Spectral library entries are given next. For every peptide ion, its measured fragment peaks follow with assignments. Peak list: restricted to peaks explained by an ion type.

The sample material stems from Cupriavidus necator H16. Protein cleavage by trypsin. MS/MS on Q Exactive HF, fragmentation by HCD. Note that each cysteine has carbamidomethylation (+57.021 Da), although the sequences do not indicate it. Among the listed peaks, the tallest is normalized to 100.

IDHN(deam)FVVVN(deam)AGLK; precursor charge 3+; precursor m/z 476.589
[110.072, 15] = imm H
[120.081, 23] = imm F
[129.102, 13] = y(1)-H2O
[130.086, 5] = y(1)-NH3
[147.113, 17] = y(1)
[159.076, 4] = int(N(deam)A-CO)
[171.149, 16] = int(VV-CO)
[187.072, 3] = int(N(deam)A)
[199.144, 6] = int(VV)
[201.123, 4] = a(2)
[244.093, 15] = int(N(deam)AG)
[253.093, 13] = int(DH)
[260.197, 8] = y(2)
[301.679, 5] = y(6)^2+
[317.218, 20] = y(3)
[343.161, 3] = int(VN(deam)AG)
[348.167, 3] = b(3)-H2O
[357.177, 9] = int(N(deam)AGL)
[366.177, 18] = b(3)
[388.255, 44] = y(4)
[400.162, 6] = int(HN(deam)F)
[481.204, 9] = b(4)
[486.255, 5] = y(5)-NH3
[499.230, 8] = int(HN(deam)FV)
[503.282, 100] = y(5)
[515.188, 5] = int(DHN(deam)F)
[600.277, 9] = a(5)
[602.351, 89] = y(6)
[610.262, 4] = b(5)-H2O
[628.272, 45] = b(5)
[699.346, 11] = a(6)
[701.419, 33] = y(7)
[709.330, 8] = b(6)-H2O
[727.341, 74] = b(6)
[798.414, 4] = a(7)
[826.409, 24] = b(7)
Est. probability: 99%

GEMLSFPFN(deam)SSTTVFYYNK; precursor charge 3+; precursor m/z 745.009
[159.077, 22] = a(2)
[173.129, 21] = int(LS-CO)
[187.071, 49] = b(2)
[201.124, 18] = int(LS)
[217.134, 58] = int(FP-CO)
[244.129, 9] = y(2)-NH3
[245.129, 35] = int(FP)
[261.156, 40] = y(2)
[283.144, 14] = int(FY-CO)
[311.139, 12] = int(FY)
[314.153, 11] = int(MLS-H2O)
[318.112, 56] = b(3)
[332.163, 9] = int(MLS)
[360.156, 16] = int(PFN(deam))
[403.199, 9] = a(4)
[424.219, 46] = y(3)
[431.195, 10] = b(4)
[447.188, 24] = int(PFN(deam)S)
[587.282, 46] = y(4)
[647.285, 13] = b(6)-H2O
[665.296, 9] = b(6)
[734.351, 100] = y(5)
[784.867, 41] = y(13)^2+
[833.419, 32] = y(6)
[858.400, 10] = y(14)^2+
[934.469, 29] = y(7)
[1035.518, 13] = y(8)
[1122.547, 18] = y(9)
[1209.581, 13] = y(10)
[1324.608, 43] = y(11)
[1471.674, 12] = y(12)
Est. probability: 99%

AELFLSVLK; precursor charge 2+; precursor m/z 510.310
[72.081, 8] = imm V
[84.045, 4] = imm E-H2O
[84.081, 3] = imm K-NH3
[86.097, 62] = imm L/I
[102.055, 26] = imm E
[120.081, 35] = imm F
[129.102, 6] = y(1)-H2O
[130.086, 4] = y(1)-NH3
[147.113, 14] = y(1)
[173.092, 98] = a(2)
[187.108, 3] = int(SV)
[201.087, 100] = b(2)
[201.122, 2] = int(LS)
[215.139, 5] = y(4)-NH3^2+
[233.165, 19] = int(LF-CO)
[242.186, 2] = y(2)-H2O
[243.134, 2] = int(EL)
[260.197, 19] = y(2)
[261.160, 17] = int(LF)
[282.181, 6] = int(LSV-H2O)
[286.175, 2] = a(3)
[300.192, 6] = int(LSV)
[314.171, 15] = b(3)
[330.181, 5] = int(FLS-H2O)
[348.192, 4] = int(FLS)
[353.729, 2] = y(6)^2+
[359.265, 8] = y(3)
[374.244, 4] = int(LFL)
[410.269, 1] = y(7)^2+
[413.275, 3] = int(LSVL)
[446.297, 24] = y(4)
[447.261, 4] = int(FLSV)
[461.276, 4] = int(LFLS)
[541.372, 1] = y(5)-H2O
[559.382, 37] = y(5)
[706.450, 48] = y(6)
[819.534, 43] = y(7)
[930.562, 1] = y(8)-H2O
[948.578, 2] = y(8)
Est. probability: 99%